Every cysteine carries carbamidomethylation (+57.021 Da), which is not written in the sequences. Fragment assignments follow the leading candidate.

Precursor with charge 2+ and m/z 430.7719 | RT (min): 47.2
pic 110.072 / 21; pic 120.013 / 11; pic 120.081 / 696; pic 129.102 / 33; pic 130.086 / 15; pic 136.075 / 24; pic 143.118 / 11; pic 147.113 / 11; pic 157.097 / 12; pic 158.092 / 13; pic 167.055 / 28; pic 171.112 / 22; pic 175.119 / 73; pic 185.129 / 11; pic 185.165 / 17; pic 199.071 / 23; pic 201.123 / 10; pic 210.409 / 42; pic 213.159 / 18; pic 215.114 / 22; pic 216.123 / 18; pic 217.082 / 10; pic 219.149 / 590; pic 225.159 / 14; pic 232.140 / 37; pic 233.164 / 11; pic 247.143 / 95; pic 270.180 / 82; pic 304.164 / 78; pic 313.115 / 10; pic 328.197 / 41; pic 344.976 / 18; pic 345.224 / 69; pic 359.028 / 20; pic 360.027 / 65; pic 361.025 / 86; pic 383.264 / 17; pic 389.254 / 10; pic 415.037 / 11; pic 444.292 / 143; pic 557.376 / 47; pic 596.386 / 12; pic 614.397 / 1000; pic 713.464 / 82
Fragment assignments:
y1	175.119
y2	232.140
y3	345.224
y4	444.292
y5	557.376
y6	614.397
y7	713.464
b2	247.143
b3	304.164
y1-NH3	158.092
y2-NH3	215.114
y3-NH3	328.197
a2	219.149
int VG-CO	129.102
int GL-CO	143.118
int VG	157.097
int GL	171.112
int LV-CO	185.165
int LV	213.159
int VGL	270.180
int GLVI	383.264
Imm-F	120.081
Shortlist:
1. FVGLVIGR	99%
Modifications: none | Calculated mass: 859.5280 Da | Precursor error: +1.5 ppm | Matched intensity: 87% | Bond coverage: 7 of 7 | From protein: Far upstream element-binding protein 3-like isoform X1 (LOC116290080, A0A6P8H924)

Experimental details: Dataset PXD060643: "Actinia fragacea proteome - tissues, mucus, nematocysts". The sample was obtained from Actinia fragacea. Enzyme: trypsin. MS instrument: Q Exactive HF.